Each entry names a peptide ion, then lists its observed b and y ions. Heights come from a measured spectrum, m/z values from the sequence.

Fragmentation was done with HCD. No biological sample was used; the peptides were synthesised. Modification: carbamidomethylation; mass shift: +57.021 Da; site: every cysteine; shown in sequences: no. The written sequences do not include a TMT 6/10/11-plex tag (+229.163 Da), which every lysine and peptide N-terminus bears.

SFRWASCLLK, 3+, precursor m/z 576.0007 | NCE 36
310.690 = 24 "b_3 2+"
317.202 = 9 "b_1"
376.276 = 100 "y_1"
381.741 = 5 "y_4 2+"
425.257 = 7 "y_5 2+"
439.248 = 4 "b_5 2+"
464.271 = 13 "b_2"
482.764 = 9 "b_6 2+"
489.360 = 91 "y_2"
562.779 = 27 "b_7 2+"
602.444 = 44 "y_3"
619.321 = 24 "b_8 2+"
675.863 = 14 "b_9 2+"
705.400 = 7 "y_9 2+"
762.474 = 29 "y_4"
849.507 = 28 "y_5"
920.544 = 16 "y_6"
1106.623 = 7 "y_7"
1124.551 = 5 "b_7"
1237.635 = 5 "b_8"
1350.719 = 9 "b_9"

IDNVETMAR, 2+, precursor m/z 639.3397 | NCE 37
175.119 = 100 "y_1"
246.156 = 9 "y_2"
343.254 = 30 "b_1"
377.197 = 8 "y_3"
458.281 = 69 "b_2"
478.244 = 49 "y_4"
572.324 = 43 "b_3"
607.287 = 9 "y_5"
671.393 = 43 "b_4"
706.355 = 10 "y_6"
800.435 = 53 "b_5"
820.398 = 63 "y_7"
901.483 = 37 "b_6"
935.425 = 34 "y_8"
1032.523 = 14 "b_7"
1103.560 = 15 "b_8"

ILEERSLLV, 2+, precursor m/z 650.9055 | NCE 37
118.086 = 6 "y_1"
231.170 = 52 "y_2"
343.254 = 98 "b_1"
344.254 = 11 "y_3"
435.766 = 76 "b_5 2+"
456.338 = 46 "b_2"
479.282 = 41 "b_6 2+"
479.782 = 13 "y_8 2+"
535.824 = 59 "b_7 2+"
585.381 = 100 "b_3"
587.388 = 42 "y_5"
592.366 = 84 "b_8 2+"
714.424 = 36 "b_4"
716.430 = 81 "y_6"
845.473 = 20 "y_7"
958.557 = 73 "y_8"
1070.641 = 3 "b_7"

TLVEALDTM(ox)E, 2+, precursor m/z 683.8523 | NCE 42
148.060 = 3 "y_1"
295.096 = 14 "y_2"
331.218 = 20 "b_1"
396.144 = 3 "y_3"
444.302 = 41 "b_2"
543.370 = 46 "b_3"
672.413 = 100 "b_4"
743.450 = 82 "b_5"
856.534 = 12 "b_6"
971.561 = 29 "b_7"

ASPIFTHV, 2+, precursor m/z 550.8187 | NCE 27
118.086 = 1 "y_1"
255.145 = 84 "y_2"
356.193 = 25 "y_3"
357.203 = 5 "y_6 2+"
388.239 = 14 "b_2"
492.279 = 76 "b_7 2+"
503.261 = 9 "y_4"
598.376 = 35 "b_4"
713.398 = 4 "y_6"
745.445 = 46 "b_5"
846.492 = 100 "b_6"